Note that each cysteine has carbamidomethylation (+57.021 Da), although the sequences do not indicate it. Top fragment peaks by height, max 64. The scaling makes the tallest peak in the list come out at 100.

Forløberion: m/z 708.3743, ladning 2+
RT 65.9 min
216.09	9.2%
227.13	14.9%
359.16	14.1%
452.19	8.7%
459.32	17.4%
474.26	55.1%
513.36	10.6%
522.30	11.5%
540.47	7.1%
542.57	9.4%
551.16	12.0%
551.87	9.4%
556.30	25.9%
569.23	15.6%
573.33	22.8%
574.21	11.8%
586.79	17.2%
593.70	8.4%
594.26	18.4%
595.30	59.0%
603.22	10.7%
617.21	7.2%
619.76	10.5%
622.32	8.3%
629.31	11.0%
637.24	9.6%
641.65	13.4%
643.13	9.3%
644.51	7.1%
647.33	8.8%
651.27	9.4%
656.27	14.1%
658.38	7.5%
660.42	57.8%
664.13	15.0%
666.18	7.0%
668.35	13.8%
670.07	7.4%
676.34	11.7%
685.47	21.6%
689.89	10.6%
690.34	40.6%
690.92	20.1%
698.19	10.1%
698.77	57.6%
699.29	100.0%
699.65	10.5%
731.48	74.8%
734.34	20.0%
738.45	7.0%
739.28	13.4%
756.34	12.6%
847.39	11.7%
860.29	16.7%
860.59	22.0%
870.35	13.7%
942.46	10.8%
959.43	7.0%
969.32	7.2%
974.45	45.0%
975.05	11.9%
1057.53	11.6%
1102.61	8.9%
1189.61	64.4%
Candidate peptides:
#1 LLSQNEASVDALR: very strong
Mods: none | Calculated monoisotopic mass: 1414.7416 Da | Share of listed intensity explained: 54% | Bond coverage: 9 of 12 | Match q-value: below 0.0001 | Source protein: Dynein heavy chain (AB1Y20_010554, A0AB34ISL0) | Precursor neutral mass: 1414.734 Da | Order not fixed by the main ion series: A11-R13
Peak labels: prec-H2O(2+) 699.29, y(7) 731.48, y(11) 1189.61, y(11)(2+) 595.30, y(6) 660.42, y(4) 474.26, y(9) 974.45, b(5) 556.30, y(5) 573.33, y(8) 860.59, b(6) 685.47, b(2) 227.13, y(3) 359.16, b(6)-NH3 668.35, b(7)-NH3 739.28, b(7) 756.34, b(10) 1057.53, b(9) 942.46, y(10)(2+) 551.87, y(10) 1102.61, b(7)-H2O 738.45

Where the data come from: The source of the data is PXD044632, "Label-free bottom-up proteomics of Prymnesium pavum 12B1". Species sampled: Prymnesium parvum. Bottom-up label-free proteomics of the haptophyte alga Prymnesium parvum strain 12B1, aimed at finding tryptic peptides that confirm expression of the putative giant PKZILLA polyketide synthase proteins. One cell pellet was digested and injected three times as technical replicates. Recorded for this sample: strain: 12B1; material: lyophilized cell pellet; extract: tryptic peptides (urea/SDS lysate). The proteins were cleaved with trypsin. These are CID spectra acquired on Orbitrap Fusion. Fragment m/z values are accurate only to about 0.5.